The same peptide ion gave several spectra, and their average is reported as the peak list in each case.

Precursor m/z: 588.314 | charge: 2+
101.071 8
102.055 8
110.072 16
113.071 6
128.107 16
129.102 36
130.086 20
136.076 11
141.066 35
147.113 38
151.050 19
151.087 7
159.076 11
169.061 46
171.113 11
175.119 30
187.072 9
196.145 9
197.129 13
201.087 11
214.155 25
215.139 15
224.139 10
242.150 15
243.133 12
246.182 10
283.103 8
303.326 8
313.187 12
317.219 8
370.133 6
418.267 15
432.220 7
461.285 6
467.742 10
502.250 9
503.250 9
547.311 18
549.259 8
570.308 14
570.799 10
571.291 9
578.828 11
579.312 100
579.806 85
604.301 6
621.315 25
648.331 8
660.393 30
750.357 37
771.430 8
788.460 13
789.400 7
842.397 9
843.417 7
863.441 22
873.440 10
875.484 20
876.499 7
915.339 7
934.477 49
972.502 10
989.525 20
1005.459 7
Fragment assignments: 175.119 is y1, 461.285 is y4, 621.315 is y5, 750.357 is y6, 863.441 is y7, 432.220 is y7++, 934.477 is y8, 467.742 is y8++, 242.150 is b2, 313.187 is b3, 224.139 is b2-H2O, 101.071 is a1, 214.155 is a2, 579.312 is prec-H2O++, 579.806 is prec-NH3++, 141.066 is int(AS-H2O), 159.076 is int(AS), 215.139 is int(LE-CO), 243.133 is int(LE), 102.055 is imm. E
Ranked matches: {"QLALEC(cam)ASKR": "confident, 99%"}
Modified residues: carbamidomethylation on C6 | Formula: C48H86N16O16S | Backbone bonds with an ion: 6 of 9 | Protein: Anaerobic ribonucleoside-triphosphate reductase (nrdD, P28903) | Residues: 351-360 | Organism: Escherichia coli

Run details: Species sampled: Escherichia coli. Tandem mass spectra were obtained by HCD.